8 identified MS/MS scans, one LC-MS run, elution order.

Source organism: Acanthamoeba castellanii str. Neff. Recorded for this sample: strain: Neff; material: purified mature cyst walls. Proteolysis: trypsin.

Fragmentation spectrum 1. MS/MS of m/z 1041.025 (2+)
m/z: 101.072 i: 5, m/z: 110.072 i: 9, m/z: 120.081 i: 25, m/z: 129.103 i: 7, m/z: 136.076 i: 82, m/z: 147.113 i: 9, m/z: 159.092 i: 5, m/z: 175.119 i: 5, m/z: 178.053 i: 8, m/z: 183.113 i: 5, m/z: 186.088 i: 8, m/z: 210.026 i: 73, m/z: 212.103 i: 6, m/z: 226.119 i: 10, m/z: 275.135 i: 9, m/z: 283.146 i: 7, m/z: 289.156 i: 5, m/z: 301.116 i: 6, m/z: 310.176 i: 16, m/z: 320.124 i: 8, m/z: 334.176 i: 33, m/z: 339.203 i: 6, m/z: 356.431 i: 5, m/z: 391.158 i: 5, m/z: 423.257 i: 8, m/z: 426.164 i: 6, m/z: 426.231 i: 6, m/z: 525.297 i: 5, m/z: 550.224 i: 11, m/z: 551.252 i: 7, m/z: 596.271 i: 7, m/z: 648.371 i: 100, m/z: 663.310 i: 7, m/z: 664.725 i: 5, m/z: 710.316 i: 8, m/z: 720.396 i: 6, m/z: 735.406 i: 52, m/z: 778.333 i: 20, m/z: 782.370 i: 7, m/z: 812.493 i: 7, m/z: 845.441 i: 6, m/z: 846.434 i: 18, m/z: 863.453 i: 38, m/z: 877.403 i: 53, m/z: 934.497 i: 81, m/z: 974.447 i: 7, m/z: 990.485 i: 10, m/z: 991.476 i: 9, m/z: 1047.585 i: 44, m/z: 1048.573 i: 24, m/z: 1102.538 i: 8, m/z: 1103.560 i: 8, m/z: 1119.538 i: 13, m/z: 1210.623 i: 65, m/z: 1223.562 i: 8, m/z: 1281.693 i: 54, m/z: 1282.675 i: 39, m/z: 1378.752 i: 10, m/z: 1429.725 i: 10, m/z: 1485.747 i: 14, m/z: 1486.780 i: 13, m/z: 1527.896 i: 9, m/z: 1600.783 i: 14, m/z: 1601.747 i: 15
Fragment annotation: y1 +K 147.113, y2 +Y 310.176, y3 +L 423.257, y5 +PQ 648.371, y6 +S 735.406, y7 +Q 863.453, y8 +A 934.497, y9 +L 1047.585, y10 +Y 1210.623, y11 +A 1281.693, y13 +GF 1485.747, y14 +D 1600.783, b3 +LGY 334.176, b5 +FD 596.271, y1-H2O 129.103, y7-H2O 845.441, y7-NH3 846.434, internal-PQ 226.119, internal-FDG 320.124, internal-PQL 339.203, internal-DGFA 391.158, internal-YFD 426.164, internal-SPQL 426.231, Q immonium 101.072, F immonium 120.081, Y immonium 136.076
Rank 1: LGYFDGFAYLAQSPQLYK - high

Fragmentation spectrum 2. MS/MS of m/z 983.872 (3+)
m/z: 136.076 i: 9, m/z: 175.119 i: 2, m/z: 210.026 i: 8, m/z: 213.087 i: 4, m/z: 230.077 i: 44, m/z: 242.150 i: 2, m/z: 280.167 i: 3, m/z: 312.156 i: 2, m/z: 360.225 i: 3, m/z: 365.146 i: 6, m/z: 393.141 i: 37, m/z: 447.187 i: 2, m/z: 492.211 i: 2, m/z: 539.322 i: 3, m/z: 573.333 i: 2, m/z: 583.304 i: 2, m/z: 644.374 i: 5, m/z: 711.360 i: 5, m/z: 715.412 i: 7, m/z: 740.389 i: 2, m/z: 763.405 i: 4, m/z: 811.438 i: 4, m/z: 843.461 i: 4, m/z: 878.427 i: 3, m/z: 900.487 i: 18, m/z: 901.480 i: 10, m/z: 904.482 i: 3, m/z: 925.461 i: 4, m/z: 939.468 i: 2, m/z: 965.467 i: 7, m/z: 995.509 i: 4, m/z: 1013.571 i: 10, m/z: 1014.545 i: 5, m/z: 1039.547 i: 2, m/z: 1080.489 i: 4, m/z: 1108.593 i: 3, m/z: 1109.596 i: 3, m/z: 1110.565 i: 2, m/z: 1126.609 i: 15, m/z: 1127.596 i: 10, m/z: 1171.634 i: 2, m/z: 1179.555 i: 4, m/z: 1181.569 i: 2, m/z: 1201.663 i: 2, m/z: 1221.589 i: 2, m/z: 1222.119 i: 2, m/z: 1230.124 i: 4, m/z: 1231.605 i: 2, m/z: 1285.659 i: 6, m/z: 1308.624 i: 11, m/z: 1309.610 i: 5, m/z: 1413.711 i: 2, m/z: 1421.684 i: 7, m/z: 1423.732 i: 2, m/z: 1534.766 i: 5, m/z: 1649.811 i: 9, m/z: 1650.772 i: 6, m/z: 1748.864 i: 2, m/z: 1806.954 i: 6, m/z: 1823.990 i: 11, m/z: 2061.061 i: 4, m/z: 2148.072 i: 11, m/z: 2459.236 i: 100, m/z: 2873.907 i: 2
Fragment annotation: y4 360.225, y7 +AAA 573.333, y8 +A 644.374, y9 +A 715.412, y10 +Q 843.461, y11 +G 900.487, y12 +L 1013.571, y14 +SA 1171.634, y20 1823.990, b10 1126.609, y20-NH3 1806.954, b9-H2O 995.509, b10-H2O 1108.593, b10-NH3 1109.596
Rank 1: AENKTIQDIIPSLLQNSALGQAAAAAAAAK - fairly high
Looks chimeric with: DNYVPDVSALQVDLIEVDSDTKDMLR [z=3] - y1 175.119, b2 230.077, b3 393.141, b4 492.211, y8 965.467, y12 1421.684, y13 1534.766, y14 1649.811, y15 1748.864, y19 2148.072, y22 2459.236

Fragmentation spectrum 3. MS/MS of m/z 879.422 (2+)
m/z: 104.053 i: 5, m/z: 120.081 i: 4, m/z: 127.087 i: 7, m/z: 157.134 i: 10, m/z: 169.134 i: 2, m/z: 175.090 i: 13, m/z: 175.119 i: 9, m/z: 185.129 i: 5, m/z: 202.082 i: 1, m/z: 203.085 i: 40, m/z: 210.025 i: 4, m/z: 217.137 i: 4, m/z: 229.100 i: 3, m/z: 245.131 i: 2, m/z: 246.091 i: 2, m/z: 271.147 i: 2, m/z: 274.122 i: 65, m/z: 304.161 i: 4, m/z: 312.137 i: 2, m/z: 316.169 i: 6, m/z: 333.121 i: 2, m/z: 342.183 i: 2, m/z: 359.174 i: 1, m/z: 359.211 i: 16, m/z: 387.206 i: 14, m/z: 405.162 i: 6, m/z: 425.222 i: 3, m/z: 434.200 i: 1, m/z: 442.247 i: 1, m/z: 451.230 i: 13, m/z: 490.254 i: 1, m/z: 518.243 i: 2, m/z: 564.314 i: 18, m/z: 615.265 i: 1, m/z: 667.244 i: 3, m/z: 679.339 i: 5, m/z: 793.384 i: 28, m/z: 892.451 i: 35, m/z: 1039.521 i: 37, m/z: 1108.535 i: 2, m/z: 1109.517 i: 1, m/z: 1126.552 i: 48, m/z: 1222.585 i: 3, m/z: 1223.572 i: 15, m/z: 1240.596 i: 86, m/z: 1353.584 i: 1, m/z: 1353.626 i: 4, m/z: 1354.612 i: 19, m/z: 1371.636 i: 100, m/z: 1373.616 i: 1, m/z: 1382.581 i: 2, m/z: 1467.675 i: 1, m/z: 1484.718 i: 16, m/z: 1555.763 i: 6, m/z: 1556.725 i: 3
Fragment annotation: y1 +R 175.119, y2 +E 304.161, y3 +F 451.230, y4 +I 564.314, y5 +D 679.339, y6 +N 793.384, y7 +V 892.451, y8 +F 1039.521, y9 +S 1126.552, y10 +N 1240.596, y11 +M 1371.636, y12 +I 1484.718, y13 +A 1555.763, b2 +AM 203.085, b3 +A 274.122, b4 +I 387.206, b5 +M 518.243, y3-NH3 434.200, y9-H2O 1108.535, y9-NH3 1109.517, y10-H2O 1222.585, y10-NH3 1223.572, y11-H2O 1353.626, y11-NH3 1354.612, b6-NH3 615.265, a2 175.090, a4 359.211, a5 490.254, internal-AI-CO 157.134, internal-AI 185.129, internal-NS 202.082, internal-IM-CO 217.137, internal-IM 245.131, internal-MN 246.091, internal-MAI 316.169, internal-MNS 333.121, internal-IMN 359.174, M immonium 104.053, F immonium 120.081
Rank 1: AMAIMNSFVNDIFER - high

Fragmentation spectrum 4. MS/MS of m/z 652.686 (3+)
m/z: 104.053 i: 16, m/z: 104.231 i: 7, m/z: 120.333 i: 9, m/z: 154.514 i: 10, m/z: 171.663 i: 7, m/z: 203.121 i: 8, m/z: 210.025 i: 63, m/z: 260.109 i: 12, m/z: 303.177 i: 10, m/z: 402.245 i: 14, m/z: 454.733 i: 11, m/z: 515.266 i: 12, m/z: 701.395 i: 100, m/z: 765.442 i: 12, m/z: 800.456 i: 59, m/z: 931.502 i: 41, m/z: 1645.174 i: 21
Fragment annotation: y3 +GAR 303.177, y4 +V 402.245, y7 +GEL 701.395, y8 +V 800.456, y9 +M 931.502, b2 +MQ 260.109, b5 +AIA 515.266, M immonium 104.053
Rank 1: MQAIAPNLSVMVGELVGAR - fairly high

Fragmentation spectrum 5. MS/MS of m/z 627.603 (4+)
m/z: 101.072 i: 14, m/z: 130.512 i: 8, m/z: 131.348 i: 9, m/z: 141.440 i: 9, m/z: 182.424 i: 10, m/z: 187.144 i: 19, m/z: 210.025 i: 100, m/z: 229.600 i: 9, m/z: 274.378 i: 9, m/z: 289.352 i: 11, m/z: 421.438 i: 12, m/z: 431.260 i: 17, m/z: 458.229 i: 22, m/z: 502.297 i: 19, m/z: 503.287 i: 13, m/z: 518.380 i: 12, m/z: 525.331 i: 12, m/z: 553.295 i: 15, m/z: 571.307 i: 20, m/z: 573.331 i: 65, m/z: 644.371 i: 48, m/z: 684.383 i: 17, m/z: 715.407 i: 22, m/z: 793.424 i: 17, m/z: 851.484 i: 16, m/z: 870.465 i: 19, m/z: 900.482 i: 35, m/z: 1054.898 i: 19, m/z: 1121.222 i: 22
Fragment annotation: y5 431.260, y6 +A 502.297, y7 +A 573.331, y8 +A 644.371, y9 +A 715.407, y11 +GQ 900.482, b5 571.307, b6 +I 684.383, b5-H2O 553.295, a2 187.144, Q immonium 101.072
Rank 1: TIQDIIPSLLQNSALGQAAAAAAAAK - fairly high

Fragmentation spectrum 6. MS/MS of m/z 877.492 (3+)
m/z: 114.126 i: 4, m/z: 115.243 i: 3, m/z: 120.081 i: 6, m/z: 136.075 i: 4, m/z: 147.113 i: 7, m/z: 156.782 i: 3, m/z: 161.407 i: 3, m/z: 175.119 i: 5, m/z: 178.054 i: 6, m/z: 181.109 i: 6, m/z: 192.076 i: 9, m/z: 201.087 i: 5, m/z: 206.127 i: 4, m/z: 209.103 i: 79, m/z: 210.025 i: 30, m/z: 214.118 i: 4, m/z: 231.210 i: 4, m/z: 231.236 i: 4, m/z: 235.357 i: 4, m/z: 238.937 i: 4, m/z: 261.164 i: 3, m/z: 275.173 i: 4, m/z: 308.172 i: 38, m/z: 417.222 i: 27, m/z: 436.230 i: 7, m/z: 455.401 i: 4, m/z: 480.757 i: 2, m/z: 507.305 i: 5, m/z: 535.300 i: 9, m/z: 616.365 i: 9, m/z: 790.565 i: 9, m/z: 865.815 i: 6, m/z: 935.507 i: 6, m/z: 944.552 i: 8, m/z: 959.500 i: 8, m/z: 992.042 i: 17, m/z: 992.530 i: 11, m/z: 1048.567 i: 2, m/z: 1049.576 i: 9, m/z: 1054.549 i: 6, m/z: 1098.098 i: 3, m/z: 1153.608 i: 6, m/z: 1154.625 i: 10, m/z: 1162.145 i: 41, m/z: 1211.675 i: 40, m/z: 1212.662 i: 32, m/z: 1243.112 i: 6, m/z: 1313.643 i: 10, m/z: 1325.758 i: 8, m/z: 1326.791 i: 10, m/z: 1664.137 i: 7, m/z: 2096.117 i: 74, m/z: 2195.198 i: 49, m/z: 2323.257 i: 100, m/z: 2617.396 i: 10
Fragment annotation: y1 +R 175.119, y4 +GQG 417.222, y9 959.500, y18++ 992.042, y19 +L 2096.117, y19++ 1048.567, y20 +V 2195.198, y20++ 1098.098, y21 +Q 2323.257, y21++ 1162.145, y22++ +V 1211.675, b2 +AH 209.103, b3 +V 308.172, b4 +Q 436.230, b5 +V 535.300, y21-NH3++ 1153.608, a2 181.109, a5 507.305
Rank 1: AHVQVLNILLQVLDDGRLTDGQGR - fairly high

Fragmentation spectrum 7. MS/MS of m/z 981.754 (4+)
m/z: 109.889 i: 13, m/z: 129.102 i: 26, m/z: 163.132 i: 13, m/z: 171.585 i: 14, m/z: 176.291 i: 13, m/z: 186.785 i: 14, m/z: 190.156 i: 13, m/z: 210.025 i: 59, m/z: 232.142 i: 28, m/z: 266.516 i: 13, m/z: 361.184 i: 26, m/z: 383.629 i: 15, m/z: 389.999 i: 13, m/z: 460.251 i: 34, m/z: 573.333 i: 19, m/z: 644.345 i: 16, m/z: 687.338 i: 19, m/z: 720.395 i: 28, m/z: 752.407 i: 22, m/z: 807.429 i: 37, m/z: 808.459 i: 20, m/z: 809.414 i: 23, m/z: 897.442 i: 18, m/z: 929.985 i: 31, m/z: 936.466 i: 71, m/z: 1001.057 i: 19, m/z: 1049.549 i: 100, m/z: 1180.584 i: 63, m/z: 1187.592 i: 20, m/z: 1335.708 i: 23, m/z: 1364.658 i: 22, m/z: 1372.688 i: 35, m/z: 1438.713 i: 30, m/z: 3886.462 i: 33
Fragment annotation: y2 +GR 232.142, y3 +E 361.184, y4 +V 460.251, y5 +L 573.333, y6 +F 720.395, y7 +S 807.429, y8 +E 936.466, y9 +I 1049.549, y10 +M 1180.584, b15++ 809.414, b17++ +QI 929.985, b23++ 1187.592, b27++ 1372.688
Rank 1: KNHLNQPTVAQSIADQIAAGNDSITGVMIESFLVEGR - fairly high

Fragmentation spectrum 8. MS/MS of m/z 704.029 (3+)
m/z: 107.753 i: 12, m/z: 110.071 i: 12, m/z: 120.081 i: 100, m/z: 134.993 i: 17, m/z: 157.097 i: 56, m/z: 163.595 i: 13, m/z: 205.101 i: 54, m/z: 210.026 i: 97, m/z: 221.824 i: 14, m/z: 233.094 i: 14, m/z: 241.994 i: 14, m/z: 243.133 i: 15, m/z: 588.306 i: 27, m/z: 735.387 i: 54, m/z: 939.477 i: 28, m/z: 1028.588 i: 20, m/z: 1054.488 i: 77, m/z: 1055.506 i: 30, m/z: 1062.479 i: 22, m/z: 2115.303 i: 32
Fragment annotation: y7 735.387, y9 +GF 939.477, b2 +TM 233.094, b5 +LEL 588.306, a2 205.101, internal-LE 243.133, F immonium 120.081
Rank 1: TMLELLNQLDGFSSDLSVK - fairly high